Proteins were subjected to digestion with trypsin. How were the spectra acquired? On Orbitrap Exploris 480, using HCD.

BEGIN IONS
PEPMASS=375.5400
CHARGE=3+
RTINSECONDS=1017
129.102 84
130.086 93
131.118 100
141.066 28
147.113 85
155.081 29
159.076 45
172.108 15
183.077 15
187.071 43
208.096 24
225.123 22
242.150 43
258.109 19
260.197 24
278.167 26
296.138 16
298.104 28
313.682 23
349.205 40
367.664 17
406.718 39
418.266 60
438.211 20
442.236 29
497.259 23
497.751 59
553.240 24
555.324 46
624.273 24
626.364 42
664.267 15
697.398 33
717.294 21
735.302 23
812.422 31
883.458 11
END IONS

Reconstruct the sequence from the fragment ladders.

Precursor: m/z 375.5400; charge: 3+; neutral mass: 1123.598 Da.

y ions read from the C-terminal end; the starting point is water plus a proton (19.018):
y1 147.113: +128.095 = K
y2 260.197: +113.084 = L/I
y4 418.266: +158.069 = tentatively A + S, or G + T, order unknown
y5 555.324: +137.058 = H
y6 626.364: +71.040 = A
y7 697.398: +71.034 = A
y8 812.422: +115.024 = D
y9 883.458: +71.036 = A
Beyond the last y ion, up to the whole peptide (MH+): 241.15 = tentatively L/I + Q, order unknown

Reading, N- to C-terminus: (241.15 Da)ADAAH(158.069 Da)LK (unresolved stretches are given as masses). Read L as L or I.

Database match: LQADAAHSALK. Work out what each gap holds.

LQ weighs 241.143, for the gap of 241.15.
SA weighs 158.069, for the gap of 158.069.
Total: 1123.599 Da calculated, 1123.598 Da from the precursor.

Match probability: 0.99
Annotated peaks: {"y1-H2O": 129.10, "y1-NH3": 130.09, "int(SA-H2O)": 141.07, "y1": 147.11, "int(SA)": 159.08, "int(AD)": 187.07, "b2-NH3": 225.12, "b2": 242.15, "int(ADA)": 258.11, "y2": 260.20, "y5²⁺": 278.17, "int(AHS)": 296.14, "y6²⁺": 313.68, "y7²⁺": 349.21, "y8²⁺": 406.72, "y4": 418.27, "y9²⁺": 442.24, "y10-H2O²⁺": 497.26, "y10-NH3²⁺": 497.75, "y5": 555.32, "y6": 626.36, "y7": 697.40, "y8": 812.42, "y9": 883.46}